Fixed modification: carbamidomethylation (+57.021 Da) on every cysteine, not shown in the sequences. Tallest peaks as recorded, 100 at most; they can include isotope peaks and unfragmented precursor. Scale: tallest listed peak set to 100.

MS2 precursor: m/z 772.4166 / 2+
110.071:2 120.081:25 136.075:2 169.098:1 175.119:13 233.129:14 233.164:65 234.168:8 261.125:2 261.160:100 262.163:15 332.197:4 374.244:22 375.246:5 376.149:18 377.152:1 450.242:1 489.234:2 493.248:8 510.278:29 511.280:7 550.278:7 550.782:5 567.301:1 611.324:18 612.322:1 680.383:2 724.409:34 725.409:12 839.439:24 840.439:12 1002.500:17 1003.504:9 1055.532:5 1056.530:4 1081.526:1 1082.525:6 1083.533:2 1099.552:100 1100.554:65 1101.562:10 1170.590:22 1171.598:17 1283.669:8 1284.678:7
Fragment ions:
y1 +R 175.119
y4 +PTH 510.278
y5 +T 611.324
y6 +L 724.409
y7 +D 839.439
y8 +Y 1002.500
y9 +P 1099.552
y9++ 550.278
y10 +A 1170.590
y11 +L 1283.669
b2 +LF 261.160
b3 +L 374.244
y4-NH3 493.248
y9-NH3 1082.525
a2 233.164
int. AP 169.098
int. PY-CO 233.129
int. PY 261.125
int. FLA 332.197
int. PYD 376.149
int. PYDL 489.234
immonium H 110.071
immonium F 120.081
immonium Y 136.075
a2 M+1 234.168
b2 M+1 262.163
b3 M+1 375.246
int. PYD M+1 377.152
y4 M+1 511.280
y9++ M+1 550.782
y6 M+1 725.409
y7 M+1 840.439
y8 M+1 1003.504
y9-NH3 M+1 1083.533
y9 M+1 1100.554
y9 M+2 1101.562
y10 M+1 1171.598
y11 M+1 1284.678
Likeliest peptide: LFLAPYDLTPTHR
Estimated confidence: 99%
Modified residues: none
Formula: C73H110N18O19
Calculated monoisotopic mass: 1542.8195 Da
Precursor error: -0.5 ppm
Explained intensity: 98%
Measured neutral mass: 1542.819 Da

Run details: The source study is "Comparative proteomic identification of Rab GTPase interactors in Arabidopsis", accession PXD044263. The sample was sourced from Arabidopsis thaliana. The peptides result from digestion with trypsin. MS/MS acquired on Q Exactive.